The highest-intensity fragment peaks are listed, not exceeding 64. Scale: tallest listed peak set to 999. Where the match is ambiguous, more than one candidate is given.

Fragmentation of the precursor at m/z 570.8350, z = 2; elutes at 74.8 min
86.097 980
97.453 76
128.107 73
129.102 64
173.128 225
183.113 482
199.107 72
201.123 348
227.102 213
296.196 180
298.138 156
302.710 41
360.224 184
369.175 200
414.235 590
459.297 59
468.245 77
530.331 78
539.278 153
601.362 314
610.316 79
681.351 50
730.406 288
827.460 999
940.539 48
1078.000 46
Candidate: VTLPEAAVAAAK
Posterior probability: 99%
Mods: none
Formula: C51H89N13O16
Calculated mass: 1139.6550 Da
Mass error: +0.4 ppm
Bonds covered: 7 of 11
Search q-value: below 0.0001
Measured neutral mass: 1139.655 Da
Explained peaks:
- 360.224: y4+
- 459.297: y5+ +V
- 530.331: y6+ +A
- 601.362: y7+ +A
- 730.406: y8+ +E
- 827.460: y9+ +P
- 414.235: y9++
- 940.539: y10+ +L
- 201.123: b2+ +VT
- 129.102: y1-H2O+
- 183.113: b2-H2O+
- 296.196: b3-H2O+
- 173.128: a2+
- 199.107: PE-CO internal
- 227.102: PE internal
- 298.138: PEA internal
- 369.175: PEAA internal
- 468.245: PEAAV internal
- 539.278: PEAAVA internal
- 86.097: imm(L/I)

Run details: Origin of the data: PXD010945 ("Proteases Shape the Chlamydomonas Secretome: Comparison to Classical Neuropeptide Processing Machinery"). organism=Chlamydomonas reinhardtii. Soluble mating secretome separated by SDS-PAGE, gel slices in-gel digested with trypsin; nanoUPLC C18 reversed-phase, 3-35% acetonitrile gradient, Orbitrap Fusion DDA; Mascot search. Sample details: material: soluble secretome of mating gametes; extract: SDS-PAGE gel slice, tryptic digest. Proteins were digested with trypsin. The peptides were measured on Orbitrap Fusion.